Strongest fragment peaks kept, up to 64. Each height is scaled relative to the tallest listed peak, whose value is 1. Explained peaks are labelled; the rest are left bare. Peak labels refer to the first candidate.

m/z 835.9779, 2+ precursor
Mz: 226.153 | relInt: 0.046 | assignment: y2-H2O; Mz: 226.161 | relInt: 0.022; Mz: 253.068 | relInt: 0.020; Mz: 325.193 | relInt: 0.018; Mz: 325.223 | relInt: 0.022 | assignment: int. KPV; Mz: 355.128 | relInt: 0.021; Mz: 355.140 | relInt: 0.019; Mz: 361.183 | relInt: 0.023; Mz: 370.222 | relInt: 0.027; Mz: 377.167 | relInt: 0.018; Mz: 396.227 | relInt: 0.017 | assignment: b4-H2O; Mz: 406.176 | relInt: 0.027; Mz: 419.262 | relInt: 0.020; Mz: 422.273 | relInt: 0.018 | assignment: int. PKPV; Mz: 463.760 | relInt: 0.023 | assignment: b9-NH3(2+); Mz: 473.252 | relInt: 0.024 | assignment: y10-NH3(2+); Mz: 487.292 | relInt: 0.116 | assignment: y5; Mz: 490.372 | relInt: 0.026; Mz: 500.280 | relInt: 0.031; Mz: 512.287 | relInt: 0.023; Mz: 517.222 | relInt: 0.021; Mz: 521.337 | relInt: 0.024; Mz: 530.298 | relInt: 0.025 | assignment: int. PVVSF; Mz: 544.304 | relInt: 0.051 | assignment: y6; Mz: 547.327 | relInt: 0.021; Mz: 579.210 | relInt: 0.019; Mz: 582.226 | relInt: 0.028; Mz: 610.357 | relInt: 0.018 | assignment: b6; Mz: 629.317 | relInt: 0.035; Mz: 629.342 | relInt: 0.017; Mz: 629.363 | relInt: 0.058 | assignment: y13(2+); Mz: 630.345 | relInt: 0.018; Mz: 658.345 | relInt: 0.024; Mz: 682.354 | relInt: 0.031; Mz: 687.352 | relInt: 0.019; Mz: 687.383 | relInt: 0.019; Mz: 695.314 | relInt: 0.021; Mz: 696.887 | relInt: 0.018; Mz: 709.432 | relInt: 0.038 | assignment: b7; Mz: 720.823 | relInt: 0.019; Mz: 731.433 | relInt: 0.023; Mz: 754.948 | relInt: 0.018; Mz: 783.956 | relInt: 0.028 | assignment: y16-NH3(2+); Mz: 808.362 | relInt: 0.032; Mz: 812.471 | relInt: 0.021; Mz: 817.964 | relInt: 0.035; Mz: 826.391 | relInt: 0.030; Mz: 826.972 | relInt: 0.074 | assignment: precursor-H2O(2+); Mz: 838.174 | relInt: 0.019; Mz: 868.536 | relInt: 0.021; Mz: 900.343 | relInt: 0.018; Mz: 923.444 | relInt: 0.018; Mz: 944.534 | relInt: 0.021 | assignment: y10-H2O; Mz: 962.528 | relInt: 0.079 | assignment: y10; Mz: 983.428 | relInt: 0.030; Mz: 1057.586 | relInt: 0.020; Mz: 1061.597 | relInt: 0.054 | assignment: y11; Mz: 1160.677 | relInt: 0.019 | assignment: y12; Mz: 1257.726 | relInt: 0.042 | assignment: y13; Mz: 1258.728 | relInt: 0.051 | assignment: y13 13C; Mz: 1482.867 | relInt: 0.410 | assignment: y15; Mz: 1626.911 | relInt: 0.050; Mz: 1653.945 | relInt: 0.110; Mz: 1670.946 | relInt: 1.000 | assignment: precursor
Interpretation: STPKPVVSFIAGATAPK - 90%
Chemical formula: C77H127N19O22
Mass error: +0.6 ppm
Bonds covered: 7 of 16
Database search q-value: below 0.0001
Protein: Succinate--CoA ligase [ADP-forming] subunit alpha, mitochondrial (SPAC16E8.17c, O13750)
Location: 263-279
Precursor neutral mass: 1669.941 Da
Residues the ladder does not order: S1-T2, P3-K4, S8-A11, A13-K17

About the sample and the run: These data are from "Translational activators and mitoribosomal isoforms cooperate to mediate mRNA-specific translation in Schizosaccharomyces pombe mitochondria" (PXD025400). Organism: Schizosaccharomyces pombe 927. The study identifies translational activators (Cbp7, Cbp8) and partners controlling Cytb and Cox1 synthesis in fission yeast mitochondria. cMyc-tagged Cbp7, Mrh5 and Ppr4 were immunoprecipitated from mitochondrial extracts, with an untagged wild type as control, and co-purifying proteins were identified by LC-MS/MS. Experimental condition: material: mitochondria; extract: anti-cMyc immunoprecipitate. Proteins were proteolysed with trypsin. The mass spectrometer was timsTOF Pro.